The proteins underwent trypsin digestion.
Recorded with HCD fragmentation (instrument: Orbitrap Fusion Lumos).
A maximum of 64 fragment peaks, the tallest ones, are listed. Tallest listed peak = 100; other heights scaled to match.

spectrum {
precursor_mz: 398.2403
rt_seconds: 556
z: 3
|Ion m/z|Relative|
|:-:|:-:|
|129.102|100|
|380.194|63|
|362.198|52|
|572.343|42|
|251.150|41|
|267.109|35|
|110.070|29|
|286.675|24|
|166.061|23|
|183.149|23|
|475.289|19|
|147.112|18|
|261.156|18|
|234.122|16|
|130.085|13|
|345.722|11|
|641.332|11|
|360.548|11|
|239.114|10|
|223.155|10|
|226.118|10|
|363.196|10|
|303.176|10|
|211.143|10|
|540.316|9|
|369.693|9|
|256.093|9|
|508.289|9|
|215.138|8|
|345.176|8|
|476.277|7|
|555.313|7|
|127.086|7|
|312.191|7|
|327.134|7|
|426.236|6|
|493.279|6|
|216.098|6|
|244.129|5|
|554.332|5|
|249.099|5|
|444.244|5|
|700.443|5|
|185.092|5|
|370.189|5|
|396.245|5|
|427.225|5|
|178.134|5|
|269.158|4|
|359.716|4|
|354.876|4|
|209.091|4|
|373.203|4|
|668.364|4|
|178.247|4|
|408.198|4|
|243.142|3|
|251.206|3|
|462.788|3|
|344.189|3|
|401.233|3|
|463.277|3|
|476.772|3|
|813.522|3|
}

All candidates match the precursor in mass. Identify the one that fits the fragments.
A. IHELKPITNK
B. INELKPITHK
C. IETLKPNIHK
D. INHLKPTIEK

Candidate A. Matched fragment ions of the b and y series: 12 for A, 2 for B, 2 for C and 2 for D.

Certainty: 99%
Peak assignments:
147.11  y(1) +K
261.16  y(2) +N
475.29  y(4) +IT
572.34  y(5) +P
286.68  y(5)^2
700.44  y(6) +K
813.52  y(7) +L
540.32  y(9)^2 +HE
360.55  y(9)^3
251.15  b(2) +IH
380.19  b(3) +E
493.28  b(4) +L
359.72  b(6)^2 +KP
129.10  y(1)-H2O
130.09  y(1)-NH3
244.13  y(2)-NH3
344.19  y(3)-H2O
345.18  y(3)-NH3
554.33  y(5)-H2O
555.31  y(5)-NH3
463.28  y(8)-NH3^2
223.16  a(2)
183.15  internal PI-CO
211.14  internal PI
215.14  internal IT
216.10  internal TN
239.11  internal HE-CO
249.10  internal HE-H2O
267.11  internal HE
312.19  internal PIT
426.24  internal PITN
508.29  internal HELK
110.07  immonium H